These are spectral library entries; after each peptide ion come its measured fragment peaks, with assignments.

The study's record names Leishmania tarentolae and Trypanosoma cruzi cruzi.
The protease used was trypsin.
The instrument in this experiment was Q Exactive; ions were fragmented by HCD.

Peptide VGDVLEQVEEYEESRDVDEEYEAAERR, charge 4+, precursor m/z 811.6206
• mass: 228.134 | int: 2 | ann: internal QV
• mass: 229.118 | int: 2 | ann: internal VE
• mass: 240.098 | int: 4 | ann: internal EQ-H2O
• mass: 241.081 | int: 2 | ann: internal EE-H2O
• mass: 243.134 | int: 7 | ann: internal LE
• mass: 244.130 | int: 5 | ann: a3+
• mass: 258.107 | int: 6 | ann: internal EQ
• mass: 259.093 | int: 2 | ann: internal EE
• mass: 272.124 | int: 100 | ann: b3+
• mass: 283.144 | int: 3
• mass: 287.149 | int: 1
• mass: 288.203 | int: 2
• mass: 301.673 | int: 5 | ann: y5++
• mass: 311.171 | int: 2
• mass: 325.187 | int: 1
• mass: 326.169 | int: 2
• mass: 328.187 | int: 2 | ann: internal DVL
• mass: 331.220 | int: 10 | ann: y2+
• mass: 339.166 | int: 3 | ann: internal EQV-H2O
• mass: 339.205 | int: 2
• mass: 340.150 | int: 2
• mass: 340.187 | int: 4
• mass: 342.202 | int: 3 | ann: internal VLE
• mass: 343.198 | int: 43 | ann: a4+
• mass: 353.184 | int: 1 | ann: b4-H2O+
• mass: 357.175 | int: 1 | ann: internal EQV
• mass: 357.214 | int: 4
• mass: 367.198 | int: 2
• mass: 371.193 | int: 27 | ann: b4+
• mass: 383.156 | int: 3
• mass: 385.208 | int: 19 | ann: internal GDVL
• mass: 401.168 | int: 2 | ann: internal EAAE
• mass: 411.259 | int: 2
• mass: 438.273 | int: 2
• mass: 439.257 | int: 6
• mass: 447.725 | int: 6 | ann: y7++
• mass: 456.283 | int: 7 | ann: a5+
• mass: 466.265 | int: 2 | ann: b5-H2O+
• mass: 470.260 | int: 2 | ann: internal VLEQ
• mass: 482.226 | int: 2
• mass: 484.277 | int: 10 | ann: b5+
• mass: 496.239 | int: 2
• mass: 500.233 | int: 2
• mass: 512.247 | int: 4 | ann: y8++
• mass: 514.253 | int: 6
• mass: 573.258 | int: 1
• mass: 576.766 | int: 12 | ann: y9++
• mass: 585.321 | int: 3 | ann: y5-NH3+
• mass: 595.308 | int: 2 | ann: b6-H2O+
• mass: 602.342 | int: 2 | ann: y5+
• mass: 613.321 | int: 3 | ann: b6+
• mass: 642.308 | int: 1
• mass: 683.818 | int: 5 | ann: y11++
• mass: 684.311 | int: 2
• mass: 714.357 | int: 1 | ann: y6-NH3+
• mass: 731.374 | int: 1 | ann: y6+
• mass: 741.373 | int: 4 | ann: b7+
• mass: 759.002 | int: 1 | ann: y18+++
• mass: 792.368 | int: 1
• mass: 802.017 | int: 3 | ann: y19+++
• mass: 835.033 | int: 4 | ann: y20+++
• mass: 862.892 | int: 2 | ann: y14++
• mass: 863.404 | int: 2
• mass: 871.721 | int: 2
• mass: 872.045 | int: 7
• mass: 877.410 | int: 1 | ann: y7-NH3+
• mass: 877.720 | int: 6 | ann: y21+++
• mass: 909.394 | int: 2
• mass: 914.727 | int: 3
• mass: 918.891 | int: 1 | ann: y15-NH3++
• mass: 920.739 | int: 10 | ann: y22+++
• mass: 928.411 | int: 1
• mass: 958.435 | int: 10 | ann: y23+++
• mass: 960.458 | int: 4
• mass: 991.439 | int: 1 | ann: y24+++
• mass: 991.785 | int: 3
• mass: 996.479 | int: 1
• mass: 1029.783 | int: 2 | ann: y25+++
• mass: 1030.130 | int: 2
• mass: 1048.798 | int: 3 | ann: y26+++
• mass: 1062.005 | int: 2
• mass: 1065.493 | int: 2
• mass: 1073.490 | int: 2 | ann: y17++
• mass: 1073.971 | int: 2
• mass: 1137.997 | int: 2 | ann: y18++
• mass: 1152.515 | int: 2 | ann: y9+
• mass: 1173.997 | int: 1
• mass: 1193.995 | int: 1 | ann: y19-NH3++
• mass: 1202.514 | int: 2 | ann: y19++
• mass: 1203.016 | int: 4 | ann: y19++ M+1
• mass: 1252.519 | int: 3
• mass: 1253.058 | int: 1
• mass: 1286.519 | int: 2
• mass: 1351.567 | int: 2
• mass: 1394.573 | int: 1
• mass: 1507.649 | int: 2
• mass: 1590.692 | int: 1
• mass: 1608.675 | int: 4
• mass: 1721.770 | int: 2
• mass: 1722.720 | int: 1
Conf.: 99%

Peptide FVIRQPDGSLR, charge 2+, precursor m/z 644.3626
• mass: 92.017 | int: 1
• mass: 95.164 | int: 4
• mass: 95.275 | int: 1
• mass: 97.673 | int: 3
• mass: 97.680 | int: 3
• mass: 103.021 | int: 2
• mass: 110.071 | int: 2
• mass: 112.087 | int: 7 | ann: immonium R-NH3
• mass: 113.071 | int: 1
• mass: 115.087 | int: 4
• mass: 116.071 | int: 3
• mass: 120.081 | int: 23 | ann: immonium F
• mass: 129.103 | int: 2
• mass: 130.098 | int: 1
• mass: 156.113 | int: 3
• mass: 157.109 | int: 2 | ann: y1-H2O+
• mass: 158.092 | int: 7 | ann: y1-NH3+
• mass: 167.020 | int: 1
• mass: 175.104 | int: 2
• mass: 175.119 | int: 47 | ann: y1+
• mass: 178.053 | int: 5
• mass: 183.252 | int: 1
• mass: 185.165 | int: 2
• mass: 210.025 | int: 2
• mass: 217.270 | int: 1
• mass: 219.149 | int: 34 | ann: a2+
• mass: 220.109 | int: 1
• mass: 228.171 | int: 1
• mass: 237.135 | int: 2
• mass: 240.134 | int: 1
• mass: 247.144 | int: 28 | ann: b2+
• mass: 253.166 | int: 7
• mass: 270.192 | int: 1 | ann: y2-H2O+
• mass: 271.175 | int: 8 | ann: y2-NH3+
• mass: 288.204 | int: 2 | ann: y2+
• mass: 331.551 | int: 1
• mass: 358.209 | int: 2 | ann: y3-NH3+
• mass: 360.229 | int: 2 | ann: b3+
• mass: 381.223 | int: 3
• mass: 395.881 | int: 1
• mass: 414.246 | int: 4 | ann: y4-H2O+
• mass: 415.231 | int: 3 | ann: y4-NH3+
• mass: 432.257 | int: 100 | ann: y4+
• mass: 456.240 | int: 1 | ann: y8-NH3++
• mass: 499.302 | int: 4 | ann: b4-NH3+
• mass: 504.267 | int: 1
• mass: 512.782 | int: 2 | ann: y9-NH3++
• mass: 516.330 | int: 16 | ann: b4+
• mass: 521.293 | int: 2 | ann: y9++
• mass: 530.263 | int: 1 | ann: y5-NH3+
• mass: 547.287 | int: 2 | ann: y5+
• mass: 610.333 | int: 1
• mass: 616.395 | int: 3
• mass: 623.354 | int: 2
• mass: 626.846 | int: 3
• mass: 629.355 | int: 2
• mass: 635.360 | int: 6 | ann: precursor-H2O++
• mass: 635.852 | int: 15 | ann: precursor-NH3++
• mass: 754.386 | int: 2 | ann: y7-H2O+
• mass: 755.368 | int: 3 | ann: y7-NH3+
• mass: 758.470 | int: 2
• mass: 759.452 | int: 2
• mass: 772.397 | int: 17 | ann: y7+
• mass: 784.479 | int: 3
• mass: 785.492 | int: 1
• mass: 785.861 | int: 1
• mass: 839.435 | int: 2 | ann: b7-NH3+
• mass: 856.468 | int: 73 | ann: b7+
• mass: 857.307 | int: 1
• mass: 868.460 | int: 1
• mass: 911.473 | int: 11 | ann: y8-NH3+
• mass: 913.491 | int: 3 | ann: b8+
• mass: 972.532 | int: 1 | ann: a9+
• mass: 981.558 | int: 2
• mass: 982.521 | int: 3 | ann: b9-H2O+
• mass: 1000.521 | int: 8 | ann: b9+
• mass: 1006.550 | int: 1
• mass: 1007.531 | int: 2
• mass: 1024.558 | int: 17 | ann: y9-NH3+
• mass: 1085.619 | int: 10 | ann: a10+
• mass: 1086.608 | int: 4
• mass: 1113.610 | int: 8 | ann: b10+
• mass: 1123.615 | int: 2 | ann: y10-NH3+
• mass: 1131.610 | int: 3
• mass: 1299.554 | int: 1
Conf.: 99%

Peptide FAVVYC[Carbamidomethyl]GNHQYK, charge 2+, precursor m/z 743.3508
• mass: 105.945 | int: 5
• mass: 107.907 | int: 4
• mass: 110.072 | int: 16 | ann: immonium H
• mass: 115.021 | int: 5
• mass: 117.520 | int: 4
• mass: 120.081 | int: 54 | ann: immonium F
• mass: 129.103 | int: 13 | ann: y1-H2O+
• mass: 136.076 | int: 19 | ann: immonium Y
• mass: 147.113 | int: 6 | ann: y1+
• mass: 158.840 | int: 4
• mass: 159.113 | int: 13
• mass: 160.043 | int: 6
• mass: 167.175 | int: 4
• mass: 167.191 | int: 4
• mass: 171.113 | int: 9 | ann: internal AV
• mass: 171.149 | int: 13 | ann: internal VV-CO
• mass: 178.054 | int: 41
• mass: 187.108 | int: 5
• mass: 191.117 | int: 26 | ann: a2+
• mass: 196.064 | int: 5
• mass: 199.144 | int: 5 | ann: internal VV
• mass: 210.025 | int: 9
• mass: 219.113 | int: 100 | ann: b2+
• mass: 233.165 | int: 6
• mass: 235.144 | int: 4
• mass: 246.079 | int: 13
• mass: 270.180 | int: 9 | ann: internal AVV
• mass: 273.159 | int: 11
• mass: 295.046 | int: 4
• mass: 302.895 | int: 4
• mass: 303.767 | int: 4
• mass: 310.175 | int: 7 | ann: y2+
• mass: 318.181 | int: 47 | ann: b3+
• mass: 359.186 | int: 4
• mass: 389.253 | int: 5 | ann: a4+
• mass: 417.252 | int: 6 | ann: b4+
• mass: 438.239 | int: 7 | ann: y3+
• mass: 473.282 | int: 5
• mass: 575.300 | int: 7 | ann: y4+
• mass: 668.616 | int: 4
• mass: 689.356 | int: 7
• mass: 746.354 | int: 9 | ann: y6+
• mass: 760.287 | int: 5
• mass: 761.964 | int: 5
• mass: 823.655 | int: 4
• mass: 859.350 | int: 5
• mass: 887.454 | int: 5
• mass: 889.390 | int: 6
• mass: 906.391 | int: 20 | ann: y7+
• mass: 965.494 | int: 27
• mass: 983.468 | int: 5
• mass: 1069.455 | int: 33 | ann: y8+
• mass: 1115.515 | int: 5
• mass: 1165.650 | int: 5
• mass: 1168.519 | int: 23 | ann: y9+
• mass: 1267.575 | int: 7 | ann: y10+
Conf.: 99%

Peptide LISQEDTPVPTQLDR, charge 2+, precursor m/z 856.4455
• mass: 121.411 | int: 7
• mass: 126.551 | int: 6
• mass: 152.699 | int: 6
• mass: 175.119 | int: 21 | ann: y1+
• mass: 178.053 | int: 21
• mass: 189.091 | int: 7
• mass: 199.181 | int: 50 | ann: a2+
• mass: 210.025 | int: 84
• mass: 211.812 | int: 6
• mass: 212.021 | int: 15
• mass: 216.098 | int: 33 | ann: internal SQ
• mass: 227.175 | int: 23 | ann: b2+
• mass: 233.275 | int: 6
• mass: 243.133 | int: 8
• mass: 260.199 | int: 6
• mass: 345.139 | int: 10 | ann: internal SQE
• mass: 428.995 | int: 7
• mass: 460.168 | int: 9 | ann: internal SQED
• mass: 671.970 | int: 9
• mass: 729.391 | int: 91 | ann: y6+
• mass: 828.457 | int: 9 | ann: y7+
• mass: 925.514 | int: 100 | ann: y8+
• mass: 1026.562 | int: 31 | ann: y9+
• mass: 1141.578 | int: 30 | ann: y10+
• mass: 1270.620 | int: 18 | ann: y11+
• mass: 1485.723 | int: 21 | ann: y13+
Conf.: 99%